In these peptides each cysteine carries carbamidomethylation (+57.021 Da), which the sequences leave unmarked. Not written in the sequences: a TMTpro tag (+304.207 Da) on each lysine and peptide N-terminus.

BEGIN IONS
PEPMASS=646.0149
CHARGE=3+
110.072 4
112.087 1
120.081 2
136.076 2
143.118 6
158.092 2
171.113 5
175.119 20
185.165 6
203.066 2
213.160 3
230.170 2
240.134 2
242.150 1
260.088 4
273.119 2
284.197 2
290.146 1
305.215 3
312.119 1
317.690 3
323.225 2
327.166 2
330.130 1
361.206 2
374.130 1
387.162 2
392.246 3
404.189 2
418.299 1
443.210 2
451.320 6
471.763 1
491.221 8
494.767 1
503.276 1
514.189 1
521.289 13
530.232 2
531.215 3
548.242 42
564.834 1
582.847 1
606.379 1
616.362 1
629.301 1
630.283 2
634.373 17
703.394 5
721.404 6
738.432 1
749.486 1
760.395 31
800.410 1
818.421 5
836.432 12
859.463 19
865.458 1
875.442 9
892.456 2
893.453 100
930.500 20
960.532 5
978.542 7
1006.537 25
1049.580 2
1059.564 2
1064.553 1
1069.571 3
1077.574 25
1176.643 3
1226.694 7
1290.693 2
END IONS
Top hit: SELSDGIAVLVGSNDR
Match probability: 0.99
Share of listed intensity explained: 87%; Cleavages seen: 14 of 15; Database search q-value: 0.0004; From protein: RING-type E3 ubiquitin transferase (TRIM55, A0A9F5MRV1); Protein positions: 170-185; Protein's organism: Python bivittatus; Precursor neutral mass: 1935.023 Da; Order not fixed by the main ion series: L10-V11
Assigned peaks: 175.119 [y(1)]; 290.146 [y(2)]; 404.189 [y(3)]; 491.221 [y(4)]; 548.242 [y(5)]; 760.395 [y(7)]; 859.463 [y(8)]; 930.500 [y(9)]; 392.246 [b(1)]; 521.289 [b(2)]; 634.373 [b(3)]; 721.404 [b(4)]; 836.432 [b(5)]; 893.453 [b(6)]; 1006.537 [b(7)]; 1077.574 [b(8)]; 1176.643 [b(9)]; 158.092 [y(1)-NH3]; 273.119 [y(2)-NH3]; 387.162 [y(3)-NH3]; 530.232 [y(5)-H2O]; 531.215 [y(5)-NH3]; 629.301 [y(6)-H2O]; 630.283 [y(6)-NH3]; 503.276 [b(2)-H2O]; 616.362 [b(3)-H2O]; 703.394 [b(4)-H2O]; 818.421 [b(5)-H2O]; 875.442 [b(6)-H2O]; 1059.564 [b(8)-H2O]; 606.379 [a(3)]; 865.458 [a(6)]; 978.542 [a(7)]; 1049.580 [a(8)]; 143.118 [int(GI-CO)]; 171.113 [int(GI)]; 185.165 [int(VL-CO)]; 203.066 [int(SD)]; 213.160 [int(VL)]; 242.150 [int(GIA)]; 260.088 [int(SDG)]; 284.197 [int(IAV)]; 374.130 [int(GSND)]; 112.087 [imm R-NH3]; 305.215 [cleaved tag]

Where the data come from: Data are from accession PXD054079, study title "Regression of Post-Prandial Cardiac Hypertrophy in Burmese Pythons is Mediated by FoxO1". The specimen is from Python bivittatus. The sample: material: heart ventricle tissue; mixed: pooled feeding timepoints (TMT multiplex). The proteins underwent trypsin digestion. Tandem mass spectra were obtained on Q Exactive HF-X. Processing: isotope clusters collapsed and converted to charge 1; other peaks left as measured.